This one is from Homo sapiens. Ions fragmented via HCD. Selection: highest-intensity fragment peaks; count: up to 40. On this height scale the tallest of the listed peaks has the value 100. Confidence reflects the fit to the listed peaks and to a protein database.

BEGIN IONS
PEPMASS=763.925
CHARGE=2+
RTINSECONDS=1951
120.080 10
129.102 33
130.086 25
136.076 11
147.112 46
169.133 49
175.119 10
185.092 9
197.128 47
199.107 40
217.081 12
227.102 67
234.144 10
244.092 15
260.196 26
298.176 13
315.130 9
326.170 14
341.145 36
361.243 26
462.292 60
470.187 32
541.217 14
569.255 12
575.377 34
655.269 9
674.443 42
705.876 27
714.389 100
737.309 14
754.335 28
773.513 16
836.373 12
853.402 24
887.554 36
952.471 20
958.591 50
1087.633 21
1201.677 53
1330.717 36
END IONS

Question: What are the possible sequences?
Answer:
- VPENEANVVITTLK | high, 99%

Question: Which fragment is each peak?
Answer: 129.102 is y1-H2O, 130.086 is y1-NH3, 147.112 is y1, 169.133 is a2, 197.128 is b2, 199.107 is int. PE-CO, 227.102 is int. PE, 244.092 is int. EN, 260.196 is y2, 298.176 is a3, 315.130 is int. NEA, 326.170 is b3, 341.145 is int. PEN, 361.243 is y3, 462.292 is y4, 470.187 is int. PENE, 569.255 is b5, 575.377 is y5, 655.269 is int. PENEAN, 674.443 is y6, 705.876 is y13-NH3++, 714.389 is y13++, 737.309 is b7-NH3, 754.335 is b7, 773.513 is y7, 836.373 is b8-NH3, 853.402 is b8, 887.554 is y8, 952.471 is b9, 958.591 is y9, 1087.633 is y10, 1201.677 is y11, 1330.717 is y12